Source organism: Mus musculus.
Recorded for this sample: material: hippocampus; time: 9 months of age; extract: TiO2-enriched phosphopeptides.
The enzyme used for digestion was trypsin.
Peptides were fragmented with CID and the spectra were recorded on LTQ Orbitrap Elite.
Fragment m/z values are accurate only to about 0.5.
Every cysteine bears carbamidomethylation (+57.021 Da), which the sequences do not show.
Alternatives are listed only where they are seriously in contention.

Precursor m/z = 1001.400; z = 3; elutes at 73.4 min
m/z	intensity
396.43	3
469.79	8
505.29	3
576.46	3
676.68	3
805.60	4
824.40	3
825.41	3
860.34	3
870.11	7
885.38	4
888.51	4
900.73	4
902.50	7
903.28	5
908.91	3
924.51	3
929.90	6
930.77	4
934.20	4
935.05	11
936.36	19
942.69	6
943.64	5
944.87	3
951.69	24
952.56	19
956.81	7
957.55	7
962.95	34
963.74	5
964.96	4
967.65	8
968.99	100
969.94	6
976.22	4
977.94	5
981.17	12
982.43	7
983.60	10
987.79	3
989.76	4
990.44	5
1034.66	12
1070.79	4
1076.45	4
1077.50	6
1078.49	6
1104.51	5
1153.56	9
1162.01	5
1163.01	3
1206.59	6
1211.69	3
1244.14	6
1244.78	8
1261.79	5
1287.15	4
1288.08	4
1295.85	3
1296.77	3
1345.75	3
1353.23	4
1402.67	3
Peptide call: AQNS(ph)TDS(ph)AAEEEEEAEAAAFPEAYRR, strong; else AQNST(ph)DS(ph)AAEEEEEAEAAAFPEAYRR, very weak
Formula: C117H178N34O55P2
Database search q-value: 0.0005
Precursor neutral mass: 3001.178 Da
Peaks accounted for for the first candidate:
- 469.79: y7++
- 805.60: y14++
- 870.11: y15++ +E
- 1034.66: y18++ +AEE
- 1153.56: y20++ +S(ph)A
- 1104.51: y20-H3PO4++
- 1162.01: y21-H3PO4++
- 1353.23: y24-H3PO4++
- 983.60: b19-H3PO4++
- 968.99: precursor-H3PO4+++